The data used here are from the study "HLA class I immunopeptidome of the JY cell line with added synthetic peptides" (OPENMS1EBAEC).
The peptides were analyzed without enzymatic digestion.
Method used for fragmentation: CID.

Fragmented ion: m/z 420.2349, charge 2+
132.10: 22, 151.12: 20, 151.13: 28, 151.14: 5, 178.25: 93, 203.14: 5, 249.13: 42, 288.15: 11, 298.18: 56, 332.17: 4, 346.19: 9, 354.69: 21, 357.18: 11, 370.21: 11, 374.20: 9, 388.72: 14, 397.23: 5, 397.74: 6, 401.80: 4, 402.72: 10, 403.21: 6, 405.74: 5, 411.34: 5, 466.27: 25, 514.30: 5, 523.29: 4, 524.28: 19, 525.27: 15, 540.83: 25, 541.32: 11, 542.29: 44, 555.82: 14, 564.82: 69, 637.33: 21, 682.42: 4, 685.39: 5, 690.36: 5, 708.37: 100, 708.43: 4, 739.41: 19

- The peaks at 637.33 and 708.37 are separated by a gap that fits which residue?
  The difference is 71.04, which corresponds to alanine (A), residue mass 71.04.

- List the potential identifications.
  SPLPAGNAL, 99%

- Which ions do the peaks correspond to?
  y1 (132.10), y2 (203.14), b3 (298.18), y4-17 (357.18), y4 (374.20), b5 (466.27), b6 (523.29), y6-17 (525.27), y6 (542.29), b7 (637.33), b8-18 (690.36), b8 (708.37)

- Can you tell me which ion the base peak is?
  What appears at m/z 708.37 is b8, namely the first 8 residues (SPLPAGNA), charge 1+.